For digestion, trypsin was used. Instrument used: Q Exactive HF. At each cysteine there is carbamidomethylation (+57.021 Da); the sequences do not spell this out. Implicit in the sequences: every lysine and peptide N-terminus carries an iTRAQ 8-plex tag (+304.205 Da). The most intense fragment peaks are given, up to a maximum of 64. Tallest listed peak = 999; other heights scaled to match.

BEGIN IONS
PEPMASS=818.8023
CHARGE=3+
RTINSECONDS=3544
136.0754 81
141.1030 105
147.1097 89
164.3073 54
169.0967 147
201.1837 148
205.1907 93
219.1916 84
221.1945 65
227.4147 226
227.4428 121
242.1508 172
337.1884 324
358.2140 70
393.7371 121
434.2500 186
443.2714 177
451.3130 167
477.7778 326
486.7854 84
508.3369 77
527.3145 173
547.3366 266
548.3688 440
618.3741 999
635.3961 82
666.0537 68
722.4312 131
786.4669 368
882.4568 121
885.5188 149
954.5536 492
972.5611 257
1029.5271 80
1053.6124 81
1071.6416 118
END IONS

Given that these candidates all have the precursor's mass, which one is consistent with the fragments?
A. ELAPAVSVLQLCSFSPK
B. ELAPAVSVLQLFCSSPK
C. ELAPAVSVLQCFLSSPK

ELAPAVSVLQLFCSSPK, option B.

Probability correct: 99%
Matched peaks:
m/z 451.3130: y1
m/z 548.3688: y2
m/z 635.3961: y3
m/z 722.4312: y4
m/z 882.4568: y5
m/z 1029.5271: y6
m/z 434.2500: b1
m/z 547.3366: b2
m/z 618.3741: b3
m/z 786.4669: b5
m/z 885.5188: b6
m/z 972.5611: b7
m/z 1071.6416: b8
m/z 954.5536: b7-H2O
m/z 1053.6124: b8-H2O
m/z 141.1030: int(AP-CO)
m/z 169.0967: int(AP)
m/z 242.1508: int(LQ)